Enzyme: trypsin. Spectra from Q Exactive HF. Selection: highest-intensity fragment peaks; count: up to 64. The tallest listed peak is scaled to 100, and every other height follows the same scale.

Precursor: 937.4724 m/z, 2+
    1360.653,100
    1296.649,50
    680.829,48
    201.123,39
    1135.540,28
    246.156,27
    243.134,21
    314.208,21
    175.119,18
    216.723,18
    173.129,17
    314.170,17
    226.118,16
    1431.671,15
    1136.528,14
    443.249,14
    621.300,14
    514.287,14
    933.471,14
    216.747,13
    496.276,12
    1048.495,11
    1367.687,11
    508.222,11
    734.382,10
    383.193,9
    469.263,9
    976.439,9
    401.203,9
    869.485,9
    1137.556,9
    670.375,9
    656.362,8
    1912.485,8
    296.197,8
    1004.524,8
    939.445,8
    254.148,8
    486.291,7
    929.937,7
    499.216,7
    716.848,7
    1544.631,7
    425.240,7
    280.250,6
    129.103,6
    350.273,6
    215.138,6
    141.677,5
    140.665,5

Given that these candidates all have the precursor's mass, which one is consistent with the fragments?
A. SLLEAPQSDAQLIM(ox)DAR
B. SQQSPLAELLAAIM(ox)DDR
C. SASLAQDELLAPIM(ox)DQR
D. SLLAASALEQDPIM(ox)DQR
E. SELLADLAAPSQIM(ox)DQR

A. Number of matched b and y ions: 13 for A, 1 for B, 1 for C, 3 for D and 6 for E.

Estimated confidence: 0.99
What each peak is: 1360.65: y12, 1296.65: y12-CH4SO, 680.83: y12^2, 201.12: b2, 1135.54: y10, 246.16: y2, 243.13: internal LE, 314.21: b3, 175.12: y1, 173.13: a2, 314.17: internal LEA, 226.12: internal PQ, 443.25: b4, 621.30: y5, 514.29: b5, 933.47: y8, 496.28: b5-H2O, 1367.69: y13-CH4SO, 508.22: y4, 734.38: y6, 869.49: y8-CH4SO, 296.20: b3-H2O, 486.29: a5, 499.22: internal PQSDA, 425.24: b4-H2O, 215.14: internal LE-CO